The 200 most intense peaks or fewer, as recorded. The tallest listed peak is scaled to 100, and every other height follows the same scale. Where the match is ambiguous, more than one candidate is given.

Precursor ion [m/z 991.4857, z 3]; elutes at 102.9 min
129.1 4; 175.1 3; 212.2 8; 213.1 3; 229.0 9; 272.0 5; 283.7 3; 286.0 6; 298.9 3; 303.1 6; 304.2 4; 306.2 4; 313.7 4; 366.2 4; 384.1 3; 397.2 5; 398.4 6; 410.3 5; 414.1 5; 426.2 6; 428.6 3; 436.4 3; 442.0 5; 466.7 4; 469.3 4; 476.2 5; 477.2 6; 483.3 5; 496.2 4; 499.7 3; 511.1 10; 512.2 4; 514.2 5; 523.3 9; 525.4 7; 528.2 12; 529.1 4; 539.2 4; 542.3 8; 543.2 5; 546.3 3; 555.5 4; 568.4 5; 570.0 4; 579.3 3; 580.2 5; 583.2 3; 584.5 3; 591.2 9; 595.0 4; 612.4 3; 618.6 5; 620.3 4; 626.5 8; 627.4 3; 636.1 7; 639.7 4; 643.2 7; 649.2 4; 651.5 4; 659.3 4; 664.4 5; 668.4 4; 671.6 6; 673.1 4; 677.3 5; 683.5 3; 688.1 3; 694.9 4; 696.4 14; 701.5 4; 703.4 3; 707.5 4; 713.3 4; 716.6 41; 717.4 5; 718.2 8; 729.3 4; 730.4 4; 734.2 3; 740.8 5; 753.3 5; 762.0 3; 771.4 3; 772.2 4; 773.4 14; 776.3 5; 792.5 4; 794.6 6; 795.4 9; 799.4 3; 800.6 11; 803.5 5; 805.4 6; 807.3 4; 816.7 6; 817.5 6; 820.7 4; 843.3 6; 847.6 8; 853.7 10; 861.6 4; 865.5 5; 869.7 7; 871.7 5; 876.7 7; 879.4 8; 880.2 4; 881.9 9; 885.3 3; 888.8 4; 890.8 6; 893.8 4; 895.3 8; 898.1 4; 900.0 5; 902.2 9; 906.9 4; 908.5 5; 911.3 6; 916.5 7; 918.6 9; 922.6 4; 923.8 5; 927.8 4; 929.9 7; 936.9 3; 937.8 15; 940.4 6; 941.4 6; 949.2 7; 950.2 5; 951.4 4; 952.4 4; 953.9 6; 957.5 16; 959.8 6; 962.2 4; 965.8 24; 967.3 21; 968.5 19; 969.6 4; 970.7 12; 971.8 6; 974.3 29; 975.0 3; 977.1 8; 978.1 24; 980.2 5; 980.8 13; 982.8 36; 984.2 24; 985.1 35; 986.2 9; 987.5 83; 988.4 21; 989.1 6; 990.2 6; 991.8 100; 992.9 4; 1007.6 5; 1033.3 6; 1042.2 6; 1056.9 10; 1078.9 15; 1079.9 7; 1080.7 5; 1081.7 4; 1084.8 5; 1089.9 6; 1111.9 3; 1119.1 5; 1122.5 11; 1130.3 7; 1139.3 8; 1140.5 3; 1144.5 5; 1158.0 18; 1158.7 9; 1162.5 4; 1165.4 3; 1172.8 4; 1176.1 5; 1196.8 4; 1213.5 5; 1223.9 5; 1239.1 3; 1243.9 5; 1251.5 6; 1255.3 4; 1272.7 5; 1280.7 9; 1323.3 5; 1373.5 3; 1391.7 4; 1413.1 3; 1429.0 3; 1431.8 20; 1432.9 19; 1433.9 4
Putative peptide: NNGQNMASPSVGLASLPYDTLSEFFGKK (prob. 90%)
PTMs: none
Calculated monoisotopic mass: 2971.4386 Da
Matched intensity: 12%
Bond coverage: 8 of 27
Protein match: Photosynthetic reaction center cytochrome c subunit (pufC, A0A2N9AQP8)
Residues: 186-213
Species: Methylorubrum extorquens
Neutral mass: 2971.435 Da
Order taken from the database: G3-Q4, P9-L16, P17-E23, F24-K28
What each peak is: y12++ = 716.6; y12+ = 1431.8; y12+ iso1 = 1432.9; y22++ = 1158.0; y20++ = 1078.9; b5+ = 528.2; y21++ = 1122.5; b21-H2O++ or y9+ = 1056.9; b2+ = 229.0; y5+ = 626.5; b4+ = 414.1; b6+ = 659.3; b5+ iso1 = 529.1; y5+ iso1 = 627.4

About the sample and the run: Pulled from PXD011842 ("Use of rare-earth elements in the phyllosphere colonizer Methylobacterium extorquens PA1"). The origin of the sample is Methylorubrum extorquens PA1. Experimental condition: strain: PA1; material: bacterial cells; setting: in planta (Arabidopsis thaliana phyllosphere). Protease used: trypsin. Spectra were recorded on Orbitrap Fusion using HCD fragmentation. The fragment scans are low resolution (about ±0.5 m/z).